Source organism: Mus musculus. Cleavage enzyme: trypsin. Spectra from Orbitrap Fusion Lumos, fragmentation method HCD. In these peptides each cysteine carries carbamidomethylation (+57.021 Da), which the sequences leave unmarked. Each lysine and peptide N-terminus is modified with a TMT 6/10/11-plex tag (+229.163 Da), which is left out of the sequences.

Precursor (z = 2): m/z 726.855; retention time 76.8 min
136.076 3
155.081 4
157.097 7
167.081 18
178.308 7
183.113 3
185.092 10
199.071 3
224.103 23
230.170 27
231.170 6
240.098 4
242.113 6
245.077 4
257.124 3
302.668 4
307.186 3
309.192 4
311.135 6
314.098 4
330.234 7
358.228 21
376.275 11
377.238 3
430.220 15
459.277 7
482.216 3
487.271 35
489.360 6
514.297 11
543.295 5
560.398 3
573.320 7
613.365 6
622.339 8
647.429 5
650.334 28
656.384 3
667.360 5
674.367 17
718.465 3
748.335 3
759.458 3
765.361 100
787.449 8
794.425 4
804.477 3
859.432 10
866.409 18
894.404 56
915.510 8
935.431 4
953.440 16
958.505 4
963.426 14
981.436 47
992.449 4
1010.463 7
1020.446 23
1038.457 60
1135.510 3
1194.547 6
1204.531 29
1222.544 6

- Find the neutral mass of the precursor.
  The value is 1451.695 Da, the product of (m/z − 1.00728) and 2.

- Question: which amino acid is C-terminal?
  Valine, symbol V.

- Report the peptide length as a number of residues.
  11 residues long.

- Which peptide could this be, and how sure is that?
  QEYDESGPSIV - very high, 99%

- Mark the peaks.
  b4 = 765.361, b7 = 1038.457, b5 = 894.404, b6 = 981.436, b2 = 487.271, b9-H2O = 1204.531, b3 = 650.334, cleaved tag = 230.170, b7-H2O = 1020.446, internal-SGP-H2O = 224.103, b1 = 358.228, internal-PS-H2O = 167.081, a5 = 866.409, a6 = 953.440, b6-H2O = 963.426, internal-PS = 185.092, a3 = 622.339, a1 = 330.234, a2 = 459.277, a7 = 1010.463, internal-PS-CO = 157.097, y2 = 231.170, a9 = 1194.547, internal-SGP = 242.113, b9 = 1222.544, internal-GP = 155.081, internal-DE = 245.077, b8 = 1135.510, Imm-Y = 136.076, b4-NH3 = 748.335